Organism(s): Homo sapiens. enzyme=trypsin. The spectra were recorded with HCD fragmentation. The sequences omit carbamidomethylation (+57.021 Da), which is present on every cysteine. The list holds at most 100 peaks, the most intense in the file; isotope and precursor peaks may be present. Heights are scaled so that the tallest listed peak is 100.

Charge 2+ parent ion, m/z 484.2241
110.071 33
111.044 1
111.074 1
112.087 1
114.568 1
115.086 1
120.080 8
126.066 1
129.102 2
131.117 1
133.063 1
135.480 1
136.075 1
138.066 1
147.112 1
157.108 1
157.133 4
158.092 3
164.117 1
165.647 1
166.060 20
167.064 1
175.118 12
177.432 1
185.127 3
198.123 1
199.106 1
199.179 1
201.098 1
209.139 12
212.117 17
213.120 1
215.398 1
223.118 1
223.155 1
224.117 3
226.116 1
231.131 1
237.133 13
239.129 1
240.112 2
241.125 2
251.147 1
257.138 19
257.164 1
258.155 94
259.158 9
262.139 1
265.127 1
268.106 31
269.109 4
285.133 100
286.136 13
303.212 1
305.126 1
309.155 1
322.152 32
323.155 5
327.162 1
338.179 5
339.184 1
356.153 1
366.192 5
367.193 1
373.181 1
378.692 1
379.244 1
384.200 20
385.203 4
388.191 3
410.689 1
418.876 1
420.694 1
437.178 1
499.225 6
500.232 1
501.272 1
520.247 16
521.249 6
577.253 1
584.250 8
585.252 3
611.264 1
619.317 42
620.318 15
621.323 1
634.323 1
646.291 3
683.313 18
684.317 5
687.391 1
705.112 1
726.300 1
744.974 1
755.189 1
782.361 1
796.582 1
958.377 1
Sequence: FHVFDM[Oxidation]R
Conf.: very high, 99%
Modifications: oxidation on M6; Theoretical neutral mass: 966.4382 Da; Precursor mass error: -4.7 ppm; Backbone bonds with an ion: 6 of 6; Protein match: Dynein axonemal assembly factor 10 (DNAAF10, Q96MX6); Protein positions: 236-242; Taxon: Homo sapiens; Precursor neutral mass: 966.434 Da
Peak assignments: 110.071 (imm H), 111.074 (imm H iso1), 112.087 (imm R-NH3), 120.080 (imm F), 157.108 (y1-H2O), 158.092 (y1-NH3), 175.118 (y1), 209.139 (int(HV-CO)), 237.133 (int(HV)), 257.138 (a2), 258.155 (y2-CH4SO), 259.158 (y2-CH4SO iso1), 285.133 (b2), 286.136 (b2 iso1), 305.126 (y2-NH3), 322.152 (y2), 323.155 (y2 iso1), 366.192 (b3-H2O), 367.193 (b3-H2O iso1), 373.181 (y3-CH4SO), 378.692 (y6-CH4SO(2+)), 384.200 (b3), 385.203 (b3 iso1), 410.689 (y6(2+)), 437.178 (y3), 499.225 (int(HVFD)), 500.232 (int(HVFD) iso1), 520.247 (y4-CH4SO), 521.249 (y4-CH4SO iso1), 584.250 (y4), 585.252 (y4 iso1), 619.317 (y5-CH4SO), 620.318 (y5-CH4SO iso1), 621.323 (y5-CH4SO iso2), 646.291 (b5), 683.313 (y5), 684.317 (y5 iso1)